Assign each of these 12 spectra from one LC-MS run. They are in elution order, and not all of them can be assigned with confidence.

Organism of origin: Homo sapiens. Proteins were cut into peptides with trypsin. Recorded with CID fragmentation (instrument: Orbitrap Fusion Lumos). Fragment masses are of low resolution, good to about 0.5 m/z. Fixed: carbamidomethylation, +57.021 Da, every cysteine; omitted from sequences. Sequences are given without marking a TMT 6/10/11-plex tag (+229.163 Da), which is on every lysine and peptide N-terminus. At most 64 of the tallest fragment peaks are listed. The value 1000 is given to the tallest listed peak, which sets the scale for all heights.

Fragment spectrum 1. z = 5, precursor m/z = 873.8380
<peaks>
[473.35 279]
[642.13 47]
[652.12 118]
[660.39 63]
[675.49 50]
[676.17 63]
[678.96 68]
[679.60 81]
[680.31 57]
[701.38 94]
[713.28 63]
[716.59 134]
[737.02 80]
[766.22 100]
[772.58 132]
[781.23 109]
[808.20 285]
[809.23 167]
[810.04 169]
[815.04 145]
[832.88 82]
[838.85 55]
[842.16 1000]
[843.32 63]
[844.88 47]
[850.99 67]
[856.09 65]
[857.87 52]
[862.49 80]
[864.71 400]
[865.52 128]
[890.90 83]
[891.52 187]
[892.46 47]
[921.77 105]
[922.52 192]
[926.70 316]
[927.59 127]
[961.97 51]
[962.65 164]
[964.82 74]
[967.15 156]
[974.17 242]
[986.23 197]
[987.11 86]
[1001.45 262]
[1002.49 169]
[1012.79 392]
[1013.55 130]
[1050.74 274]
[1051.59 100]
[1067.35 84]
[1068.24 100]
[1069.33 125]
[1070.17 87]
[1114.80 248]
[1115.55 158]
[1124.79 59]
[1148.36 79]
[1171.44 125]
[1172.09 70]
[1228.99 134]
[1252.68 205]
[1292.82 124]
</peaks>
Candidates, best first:
* ATEEPEDVRSEAALDQEQITAAYSVEHNQLEAHPK with an M+1 precursor	strong, 95%
Annotation:
y2 473.35
y9 2+ 652.12
b4 660.39
y17 3+ 713.28
y10 2+ 716.59
b11 2+ 737.02
b12 2+ 772.58
b13 2+ 808.20
b14 2+ 864.71
y14 2+ 926.70
y15 2+ 961.97
b16 2+ 986.23
b7 1001.45
b7 13C 1002.49
y16 2+ 1012.79
b17 2+ 1050.74
b27 3+ 1067.35
y17 2+ 1069.33
b18 2+ 1114.80
b19 2+ 1171.44
b22 2+ 1292.82

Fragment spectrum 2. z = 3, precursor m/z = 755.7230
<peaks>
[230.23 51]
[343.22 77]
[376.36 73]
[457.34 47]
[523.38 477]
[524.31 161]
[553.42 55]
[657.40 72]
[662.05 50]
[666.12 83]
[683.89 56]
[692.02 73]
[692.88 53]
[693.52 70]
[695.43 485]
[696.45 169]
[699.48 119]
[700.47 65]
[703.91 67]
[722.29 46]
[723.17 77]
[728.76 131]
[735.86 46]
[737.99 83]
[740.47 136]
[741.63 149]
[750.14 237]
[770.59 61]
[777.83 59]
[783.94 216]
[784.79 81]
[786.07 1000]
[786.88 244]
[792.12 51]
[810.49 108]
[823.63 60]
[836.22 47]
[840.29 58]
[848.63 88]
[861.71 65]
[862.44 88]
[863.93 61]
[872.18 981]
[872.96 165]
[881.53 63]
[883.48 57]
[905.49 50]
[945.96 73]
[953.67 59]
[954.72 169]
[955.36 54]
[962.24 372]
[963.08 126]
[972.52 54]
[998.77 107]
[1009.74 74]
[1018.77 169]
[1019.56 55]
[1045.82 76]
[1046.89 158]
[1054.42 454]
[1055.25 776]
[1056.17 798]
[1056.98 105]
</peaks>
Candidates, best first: unidentified

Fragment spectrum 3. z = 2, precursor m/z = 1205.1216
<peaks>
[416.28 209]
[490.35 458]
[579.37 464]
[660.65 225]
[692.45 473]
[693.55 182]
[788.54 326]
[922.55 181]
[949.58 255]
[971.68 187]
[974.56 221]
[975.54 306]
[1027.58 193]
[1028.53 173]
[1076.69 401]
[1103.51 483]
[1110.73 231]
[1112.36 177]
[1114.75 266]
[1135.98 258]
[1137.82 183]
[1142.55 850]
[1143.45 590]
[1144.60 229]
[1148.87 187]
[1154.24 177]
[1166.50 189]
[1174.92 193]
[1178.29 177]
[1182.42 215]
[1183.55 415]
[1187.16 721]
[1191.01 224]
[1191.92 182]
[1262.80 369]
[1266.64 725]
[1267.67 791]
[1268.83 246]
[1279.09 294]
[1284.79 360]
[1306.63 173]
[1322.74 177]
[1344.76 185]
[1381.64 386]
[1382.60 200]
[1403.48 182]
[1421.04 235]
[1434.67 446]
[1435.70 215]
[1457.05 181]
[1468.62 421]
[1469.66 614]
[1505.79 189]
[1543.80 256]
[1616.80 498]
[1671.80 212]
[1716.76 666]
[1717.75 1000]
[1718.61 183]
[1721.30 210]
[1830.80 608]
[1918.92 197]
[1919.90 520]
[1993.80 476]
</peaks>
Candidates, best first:
* SVYITFSDYESVQGLPAFR with an M+1 precursor	very strong, 99%
Annotation:
b2 416.28
y4 490.35
b3 579.37
b4 692.45
b4 13C 693.55
y7 788.54
b6-H2O 922.55
y9 974.56
b7 1027.58
y10 1103.51
b8 1142.55
b8 13C 1143.45
y11 1266.64
y12 1381.64
y12 13C 1382.60
b10 1434.67
b10 13C 1435.70
y13 1468.62
y15 1716.76
b15 1918.92

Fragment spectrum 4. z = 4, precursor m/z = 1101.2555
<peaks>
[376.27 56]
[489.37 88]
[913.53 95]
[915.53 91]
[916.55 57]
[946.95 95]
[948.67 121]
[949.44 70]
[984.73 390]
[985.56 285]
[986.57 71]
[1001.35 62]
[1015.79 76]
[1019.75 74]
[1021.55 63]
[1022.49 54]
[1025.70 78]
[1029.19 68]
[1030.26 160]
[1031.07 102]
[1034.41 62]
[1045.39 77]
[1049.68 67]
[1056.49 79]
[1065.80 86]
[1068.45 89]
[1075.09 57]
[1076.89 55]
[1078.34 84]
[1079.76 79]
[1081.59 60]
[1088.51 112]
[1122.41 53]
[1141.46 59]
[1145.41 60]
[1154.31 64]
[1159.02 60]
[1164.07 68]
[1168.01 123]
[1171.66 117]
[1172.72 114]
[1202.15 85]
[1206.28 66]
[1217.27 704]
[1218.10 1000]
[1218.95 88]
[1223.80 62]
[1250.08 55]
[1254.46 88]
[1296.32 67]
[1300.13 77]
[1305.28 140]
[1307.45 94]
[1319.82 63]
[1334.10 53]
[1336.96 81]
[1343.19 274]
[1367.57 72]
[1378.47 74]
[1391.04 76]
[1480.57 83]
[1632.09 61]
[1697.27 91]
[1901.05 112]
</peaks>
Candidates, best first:
* SLEELADEHDLGEDIYDCVPCEDGGDDIYEDIIK with an M+2 precursor	weak, 60%
Annotation:
y1 376.27
y2 489.37
b15 2+ 948.67
y15 2+ 984.73
b16 2+ 1030.26
a8 1088.51
b18 2+ 1168.01
y18 2+ 1171.66
b19 2+ 1217.27

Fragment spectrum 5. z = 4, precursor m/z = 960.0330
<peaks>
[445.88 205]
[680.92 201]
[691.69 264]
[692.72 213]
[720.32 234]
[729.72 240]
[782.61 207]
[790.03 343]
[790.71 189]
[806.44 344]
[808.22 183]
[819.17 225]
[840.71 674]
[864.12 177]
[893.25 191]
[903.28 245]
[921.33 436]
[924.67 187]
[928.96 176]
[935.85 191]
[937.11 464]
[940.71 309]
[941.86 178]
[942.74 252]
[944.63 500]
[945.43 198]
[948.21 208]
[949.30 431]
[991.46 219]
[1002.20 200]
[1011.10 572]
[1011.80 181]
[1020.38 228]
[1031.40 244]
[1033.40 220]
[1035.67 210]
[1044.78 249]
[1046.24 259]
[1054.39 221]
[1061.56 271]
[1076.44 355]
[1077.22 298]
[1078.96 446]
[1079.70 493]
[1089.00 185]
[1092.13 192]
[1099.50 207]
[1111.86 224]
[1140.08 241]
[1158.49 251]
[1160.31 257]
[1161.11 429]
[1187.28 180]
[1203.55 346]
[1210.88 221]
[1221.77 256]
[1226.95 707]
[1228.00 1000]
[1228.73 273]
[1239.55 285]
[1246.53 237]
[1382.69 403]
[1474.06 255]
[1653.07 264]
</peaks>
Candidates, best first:
* QGLYDRLPPLPVTPGMEGAGVVIAVGEGVSDRK with an M+1 precursor	very strong, 99%
Annotation:
y6 2+ 445.88
b12 2+ 790.03
b5 806.44
y14 2+ 808.22
b13 2+ 840.71
y26 3+ 921.33
y18 2+ 1002.20
y28 3+ 1011.10
y8 1076.44
y20 2+ 1078.96
b19 2+ 1111.86
b20 2+ 1140.08
y23 2+ 1228.00
y10-H2O 1228.73
b22 2+ 1239.55
y10 1246.53
b10 1382.69
b27 2+ 1474.06
b31 2+ 1653.07

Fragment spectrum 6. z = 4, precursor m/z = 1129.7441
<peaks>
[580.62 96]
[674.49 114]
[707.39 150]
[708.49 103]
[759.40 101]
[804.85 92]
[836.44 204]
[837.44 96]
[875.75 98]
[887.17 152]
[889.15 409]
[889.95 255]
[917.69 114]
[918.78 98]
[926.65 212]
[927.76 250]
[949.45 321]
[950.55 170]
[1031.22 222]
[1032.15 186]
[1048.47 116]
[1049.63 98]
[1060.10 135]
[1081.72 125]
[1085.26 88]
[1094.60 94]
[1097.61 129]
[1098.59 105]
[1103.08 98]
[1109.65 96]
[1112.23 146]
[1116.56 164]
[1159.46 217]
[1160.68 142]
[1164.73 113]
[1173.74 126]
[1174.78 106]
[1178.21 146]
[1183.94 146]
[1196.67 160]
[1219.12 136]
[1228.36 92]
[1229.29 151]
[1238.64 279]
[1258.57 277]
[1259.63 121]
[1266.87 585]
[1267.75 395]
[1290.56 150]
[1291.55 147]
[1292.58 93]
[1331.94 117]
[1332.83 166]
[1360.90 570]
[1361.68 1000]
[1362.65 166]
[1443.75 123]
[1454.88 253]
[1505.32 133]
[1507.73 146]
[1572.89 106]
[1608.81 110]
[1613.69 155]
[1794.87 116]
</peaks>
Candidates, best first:
* INAGSQDDEMGCTWGMGEDAVEDDAEENPIVLEFQQER with an M+2 precursor	strong, 85%
Annotation:
y5 707.39
y6 836.44
y6 13C 837.44
y7 949.45
y7 13C 950.55
y8 1048.47
b9 1159.46
y20 2+ 1173.74
b20 2+ 1178.21
y10 1258.57
y10 13C 1259.63
y22 2+ 1266.87
b10 1290.56
b10 13C 1291.55
y23 2+ 1331.94
y24 2+ 1360.90
b13 1608.81
y13-NH3 1613.69
b14 1794.87

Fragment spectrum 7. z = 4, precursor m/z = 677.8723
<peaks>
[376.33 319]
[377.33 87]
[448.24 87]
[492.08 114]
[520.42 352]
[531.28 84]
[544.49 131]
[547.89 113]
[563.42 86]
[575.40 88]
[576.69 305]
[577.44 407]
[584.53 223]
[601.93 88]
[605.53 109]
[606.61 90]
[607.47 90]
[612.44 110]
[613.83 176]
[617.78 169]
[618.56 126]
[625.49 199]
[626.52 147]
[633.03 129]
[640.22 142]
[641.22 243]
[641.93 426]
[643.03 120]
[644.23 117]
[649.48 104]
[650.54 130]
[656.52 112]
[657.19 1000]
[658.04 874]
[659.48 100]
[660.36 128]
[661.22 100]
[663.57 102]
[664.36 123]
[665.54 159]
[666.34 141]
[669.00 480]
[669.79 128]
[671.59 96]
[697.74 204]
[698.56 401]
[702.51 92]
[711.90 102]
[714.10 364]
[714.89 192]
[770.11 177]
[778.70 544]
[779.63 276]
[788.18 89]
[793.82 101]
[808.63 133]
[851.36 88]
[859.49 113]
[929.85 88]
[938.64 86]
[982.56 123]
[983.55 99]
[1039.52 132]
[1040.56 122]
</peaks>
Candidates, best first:
* QQFEGYGLEIPDILNASNLK with an M+1 precursor	moderate, 65%
Annotation:
y1 376.33
y1 13C 377.33
b7 2+ 520.42
y10 2+ 657.19
y11 2+ 714.10
y12 2+ 778.70
b6 982.56
b7 1039.52

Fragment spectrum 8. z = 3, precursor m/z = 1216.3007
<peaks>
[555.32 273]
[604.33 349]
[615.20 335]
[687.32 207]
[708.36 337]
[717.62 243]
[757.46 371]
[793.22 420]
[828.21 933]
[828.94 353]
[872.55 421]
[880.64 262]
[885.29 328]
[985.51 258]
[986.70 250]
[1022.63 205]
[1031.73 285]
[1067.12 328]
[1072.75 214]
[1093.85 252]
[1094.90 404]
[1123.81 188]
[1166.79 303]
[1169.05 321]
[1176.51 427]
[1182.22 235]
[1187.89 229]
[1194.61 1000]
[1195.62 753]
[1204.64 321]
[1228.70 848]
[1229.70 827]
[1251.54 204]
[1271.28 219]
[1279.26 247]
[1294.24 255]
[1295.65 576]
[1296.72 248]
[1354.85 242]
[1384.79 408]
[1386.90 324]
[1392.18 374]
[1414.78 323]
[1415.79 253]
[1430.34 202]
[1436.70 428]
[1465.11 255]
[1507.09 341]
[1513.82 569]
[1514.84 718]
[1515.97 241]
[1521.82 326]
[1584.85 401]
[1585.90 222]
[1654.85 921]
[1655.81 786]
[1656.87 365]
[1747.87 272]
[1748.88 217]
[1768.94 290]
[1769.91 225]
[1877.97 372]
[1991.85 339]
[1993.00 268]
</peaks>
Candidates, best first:
* TQSINVLSGVWVAYENPDFTGEQYILDK with an M+2 precursor	weak, 55%
* TQSINVLSGVWVAYEN(+0.98)PDFTGEQYILDK with an M+1 precursor	very weak, 35%
* TQSINVLSGVWVAYENPDFTGEQ(+0.98)YILDK with an M+1 precursor	very weak, 5%
Annotation (top candidate):
y3 604.33
y4 717.62
b6 872.55
y5 880.64
b7 985.51
b19-H2O 2+ 1166.79
y8 1194.61
y8 13C 1195.62
b10 1228.70
b10 13C 1229.70
y9 1295.65
y9 13C 1296.72
b11 1414.78
b11 13C 1415.79
y23 2+ 1436.70
b24 2+ 1465.11
b12 1513.82
b13 1584.85
b13 13C 1585.90
y12 1654.85
y12 13C 1655.81
b14 1747.87
b14 13C 1748.88
y13 1768.94
y13 13C 1769.91

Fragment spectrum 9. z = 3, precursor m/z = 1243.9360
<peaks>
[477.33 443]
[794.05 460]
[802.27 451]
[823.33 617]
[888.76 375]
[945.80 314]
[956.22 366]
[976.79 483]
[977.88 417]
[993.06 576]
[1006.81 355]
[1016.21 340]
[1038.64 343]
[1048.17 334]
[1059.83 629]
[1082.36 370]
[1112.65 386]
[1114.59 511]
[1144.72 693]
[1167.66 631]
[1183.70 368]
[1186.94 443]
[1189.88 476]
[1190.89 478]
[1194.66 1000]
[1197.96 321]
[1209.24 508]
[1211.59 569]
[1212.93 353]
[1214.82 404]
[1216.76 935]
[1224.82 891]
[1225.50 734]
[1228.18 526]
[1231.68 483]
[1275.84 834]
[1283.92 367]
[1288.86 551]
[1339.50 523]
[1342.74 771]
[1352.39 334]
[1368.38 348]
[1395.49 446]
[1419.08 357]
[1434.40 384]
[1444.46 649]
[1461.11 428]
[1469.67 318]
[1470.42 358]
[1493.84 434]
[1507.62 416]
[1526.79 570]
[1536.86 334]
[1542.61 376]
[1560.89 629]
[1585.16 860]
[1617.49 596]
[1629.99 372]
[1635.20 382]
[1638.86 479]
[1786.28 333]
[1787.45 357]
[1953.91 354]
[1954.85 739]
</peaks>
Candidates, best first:
* AQVCQQAEHSFAGMPCGIMDQFISLMGQK with an M+2 precursor	weak, 50%
Annotation:
b12 2+ 794.05
b8 1144.72
b21 2+ 1288.86
b23 2+ 1419.08
y11 1526.79
y15 1953.91

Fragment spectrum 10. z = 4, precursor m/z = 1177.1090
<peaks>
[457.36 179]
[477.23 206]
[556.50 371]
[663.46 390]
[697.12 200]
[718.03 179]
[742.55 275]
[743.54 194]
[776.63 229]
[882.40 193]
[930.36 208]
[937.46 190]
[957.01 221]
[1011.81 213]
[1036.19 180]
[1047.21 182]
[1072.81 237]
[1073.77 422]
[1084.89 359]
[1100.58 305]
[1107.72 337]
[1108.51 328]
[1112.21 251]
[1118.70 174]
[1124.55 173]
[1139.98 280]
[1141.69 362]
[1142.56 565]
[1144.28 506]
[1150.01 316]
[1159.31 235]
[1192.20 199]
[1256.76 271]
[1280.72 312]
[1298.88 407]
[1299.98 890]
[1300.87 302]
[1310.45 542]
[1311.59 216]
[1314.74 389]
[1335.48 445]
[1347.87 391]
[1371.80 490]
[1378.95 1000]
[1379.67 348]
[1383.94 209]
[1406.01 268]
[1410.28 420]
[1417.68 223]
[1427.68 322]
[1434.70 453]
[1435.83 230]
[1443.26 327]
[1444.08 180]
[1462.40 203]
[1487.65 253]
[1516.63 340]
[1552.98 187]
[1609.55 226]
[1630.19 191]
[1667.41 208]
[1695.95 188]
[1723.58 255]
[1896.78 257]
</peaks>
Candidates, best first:
* NLVWTSGISALDGEFQSASEVDFYIDKDMIHIADTK with an M+2 precursor	strong, 95%
Annotation:
b2 457.36
y2 477.23
b3 556.50
y4 663.46
b4 742.55
y5 776.63
y14 2+ 1084.89
b8 1100.58
y18 2+ 1299.98
b31 3+ 1310.45
y19 2+ 1335.48
b32 3+ 1347.87
b11 1371.80
y20 2+ 1378.95
y22 2+ 1516.63
y24 2+ 1609.55
y10 1630.19
y26 2+ 1723.58

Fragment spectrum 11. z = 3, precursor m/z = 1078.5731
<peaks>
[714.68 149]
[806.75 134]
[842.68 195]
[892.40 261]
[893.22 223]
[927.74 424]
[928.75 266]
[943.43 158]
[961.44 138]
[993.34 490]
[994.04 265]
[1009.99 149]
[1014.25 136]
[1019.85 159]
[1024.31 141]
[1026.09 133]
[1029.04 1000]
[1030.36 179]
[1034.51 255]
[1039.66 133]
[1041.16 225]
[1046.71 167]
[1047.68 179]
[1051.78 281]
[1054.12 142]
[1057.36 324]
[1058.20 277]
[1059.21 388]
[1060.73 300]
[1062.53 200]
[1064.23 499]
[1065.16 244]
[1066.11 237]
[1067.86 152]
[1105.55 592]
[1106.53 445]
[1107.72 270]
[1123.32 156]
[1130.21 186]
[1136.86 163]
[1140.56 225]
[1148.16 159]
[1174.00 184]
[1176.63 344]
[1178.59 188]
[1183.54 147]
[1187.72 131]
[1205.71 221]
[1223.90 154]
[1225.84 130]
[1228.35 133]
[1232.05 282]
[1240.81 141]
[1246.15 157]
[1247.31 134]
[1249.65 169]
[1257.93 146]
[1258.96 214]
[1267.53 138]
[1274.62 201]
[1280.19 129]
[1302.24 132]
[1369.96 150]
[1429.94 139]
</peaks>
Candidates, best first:
* GVVISEEAATAAVQ(+0.98)GAVAMAAPMAGLMEK with an M+1 precursor	moderate, 65%
Annotation:
b17 2+ 892.40
b18 2+ 927.74
b7 943.43
b19 2+ 993.34
y19 2+ 1024.31
b20 2+ 1029.04
y8 1105.55
y8 13C 1106.53
y9 1176.63
b23 2+ 1178.59
y24 2+ 1274.62

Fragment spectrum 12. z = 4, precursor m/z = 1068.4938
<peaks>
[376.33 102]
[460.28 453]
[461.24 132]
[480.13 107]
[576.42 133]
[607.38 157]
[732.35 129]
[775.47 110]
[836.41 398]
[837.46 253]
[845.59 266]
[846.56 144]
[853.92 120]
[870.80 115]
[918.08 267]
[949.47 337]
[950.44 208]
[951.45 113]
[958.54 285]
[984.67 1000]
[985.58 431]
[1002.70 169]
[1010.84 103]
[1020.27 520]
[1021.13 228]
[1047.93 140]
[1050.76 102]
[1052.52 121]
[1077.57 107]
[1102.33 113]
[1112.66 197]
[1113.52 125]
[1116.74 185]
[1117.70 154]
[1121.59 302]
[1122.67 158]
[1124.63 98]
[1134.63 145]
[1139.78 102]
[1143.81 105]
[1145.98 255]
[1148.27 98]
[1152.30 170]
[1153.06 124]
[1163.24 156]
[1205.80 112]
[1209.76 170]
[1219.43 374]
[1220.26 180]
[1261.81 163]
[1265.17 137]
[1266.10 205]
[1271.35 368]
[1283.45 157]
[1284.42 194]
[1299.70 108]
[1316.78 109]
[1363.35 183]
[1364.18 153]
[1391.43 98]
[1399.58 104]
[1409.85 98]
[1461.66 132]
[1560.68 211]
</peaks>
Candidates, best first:
* DCAGVILYSAECATQVALDGIQCFGGN(+0.98)GYINDFPMGR with an M+1 precursor	moderate, 70%
* DCAGVILYSAECATQVALDGIQCFGGNGYIN(+0.98)DFPMGR with an M+1 precursor	very weak, 10%
Annotation (top candidate):
y4 460.28
y4 13C 461.24
y5 607.38
b5 732.35
y7 836.41
y7 13C 837.46
b6 845.59
b6 13C 846.56
y8 949.47
y8 13C 950.44
b7 958.54
b16 2+ 984.67
y18 2+ 1002.70
b17 2+ 1020.27
y9 1112.66
y9 13C 1113.52
y20 2+ 1116.74
b8 1121.59
b8 13C 1122.67
y21 2+ 1152.30
b21 2+ 1219.43
b22 2+ 1283.45
b23 2+ 1363.35